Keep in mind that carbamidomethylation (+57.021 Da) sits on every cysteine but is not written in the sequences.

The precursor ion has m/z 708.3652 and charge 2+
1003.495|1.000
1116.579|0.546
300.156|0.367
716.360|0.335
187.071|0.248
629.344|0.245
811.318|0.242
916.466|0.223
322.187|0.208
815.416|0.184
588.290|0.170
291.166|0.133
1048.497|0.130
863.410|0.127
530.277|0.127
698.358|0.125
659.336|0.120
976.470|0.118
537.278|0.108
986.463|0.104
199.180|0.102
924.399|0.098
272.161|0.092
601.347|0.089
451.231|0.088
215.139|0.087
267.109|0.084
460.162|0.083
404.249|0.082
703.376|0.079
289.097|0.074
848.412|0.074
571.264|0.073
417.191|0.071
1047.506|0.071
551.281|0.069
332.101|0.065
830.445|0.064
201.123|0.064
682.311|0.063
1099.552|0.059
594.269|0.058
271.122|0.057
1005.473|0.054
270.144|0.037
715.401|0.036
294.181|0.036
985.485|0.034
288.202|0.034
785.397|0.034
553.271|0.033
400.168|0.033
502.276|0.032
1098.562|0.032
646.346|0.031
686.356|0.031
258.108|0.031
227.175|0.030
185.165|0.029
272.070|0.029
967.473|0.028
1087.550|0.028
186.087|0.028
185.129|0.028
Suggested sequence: DAIISTVQHEFR [near certain, 99%]
Modifications: none | Formula: C62H98N18O20 | Cleavages seen: 8 of 11 | Protein match: MIF4G domain-containing protein (LMXM_16_1600, E9AQX3) | Protein positions: 145-156 | Observed mass: 1414.716 Da
Fragment ions:
  185.129 int. AI
  187.071 b(2)+
  199.180 int. II-CO
  201.123 int. IS
  227.175 int. II
  267.109 int. HE
  272.161 a(3)+
  300.156 b(3)+
  322.187 y(2)+
  451.231 y(3)+
  571.264 y(4)-NH3+
  588.290 y(4)+
  815.416 y(6)+
  916.466 y(7)+
  985.485 y(8)-H2O+
  986.463 y(8)-NH3+
  1003.495 y(8)+
  1098.562 y(9)-H2O+
  1099.552 y(9)-NH3+
  1116.579 y(9)+
Looks chimeric with: MREIVSCQAGQCGNQIGSK (3+, m/z 708.33): y(3)+ 291.166, y(4)+ 404.249, b(3)+ 417.191, b(4)+ 530.277, b(5)+ 629.344, y(7)+ 703.376, y(8)+ 863.410

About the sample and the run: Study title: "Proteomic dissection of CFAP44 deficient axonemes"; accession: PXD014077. The sample was taken from Leishmania mexicana MHOM/GT/2001/U1103. Recorded for this sample: strain: MHOM/GT/2001/U1103 Cas9 T7; material: flagellar skeletons (axonemes) of promastigotes; genotype: parental (Cas9 T7); extract: detergent- and salt-insoluble flagellar skeleton fraction. Protein cleavage by trypsin. Instrument: Q Exactive; fragmentation: HCD.